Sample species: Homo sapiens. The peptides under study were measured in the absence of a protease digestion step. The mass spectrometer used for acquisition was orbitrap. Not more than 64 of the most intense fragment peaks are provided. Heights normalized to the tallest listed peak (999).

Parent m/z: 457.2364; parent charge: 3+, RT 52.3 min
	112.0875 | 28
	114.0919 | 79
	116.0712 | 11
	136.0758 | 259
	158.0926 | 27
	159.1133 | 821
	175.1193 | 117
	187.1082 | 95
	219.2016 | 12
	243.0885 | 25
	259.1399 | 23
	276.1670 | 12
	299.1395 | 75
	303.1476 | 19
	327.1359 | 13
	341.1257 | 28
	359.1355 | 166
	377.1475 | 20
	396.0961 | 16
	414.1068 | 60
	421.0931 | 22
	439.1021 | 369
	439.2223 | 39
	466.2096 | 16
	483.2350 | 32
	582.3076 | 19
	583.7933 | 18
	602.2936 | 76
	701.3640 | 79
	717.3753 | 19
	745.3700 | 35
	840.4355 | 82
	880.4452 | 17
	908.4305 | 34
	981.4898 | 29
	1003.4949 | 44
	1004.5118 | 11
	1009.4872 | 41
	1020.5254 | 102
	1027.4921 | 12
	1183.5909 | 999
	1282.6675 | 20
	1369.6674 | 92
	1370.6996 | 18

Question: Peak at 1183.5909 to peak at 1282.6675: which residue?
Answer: A difference of 99.0766 is observed; it matches valine (V), residue mass 99.0684.

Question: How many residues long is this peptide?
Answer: Length: 10 residues.

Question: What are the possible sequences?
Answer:
1) SVYYRVYYTR | 0.99

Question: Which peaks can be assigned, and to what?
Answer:
| m/z | ion |
|---|---|
| 112.0875 | immonium R-NH3 |
| 136.0758 | immonium Y |
| 158.0926 | y1-NH3 |
| 159.1133 | a2 |
| 175.1193 | y1 |
| 187.1082 | b2 |
| 259.1399 | y2-NH3 |
| 276.1670 | y2 |
| 299.1395 | int YY-CO |
| 327.1359 | int YY |
| 483.2350 | int YYR |
| 582.3076 | int VYYR |
| 602.2936 | y4 |
| 701.3640 | y5 |
| 840.4355 | y6-NH3 |
| 1003.4949 | y7-NH3 |
| 1020.5254 | y7 |
| 1183.5909 | y8 |
| 1282.6675 | y9 |

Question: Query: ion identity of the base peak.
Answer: Ion y8 is the peak at m/z 1183.5909: the last 8 residues (YYRVYYTR), charge 1+.

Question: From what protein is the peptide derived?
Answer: Golgi resident protein GCP60 (ACBD3, Q9H3P7), residues 519 to 528.

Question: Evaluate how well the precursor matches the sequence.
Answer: The error is +3.5 ppm relative to the theoretical m/z of 457.2348.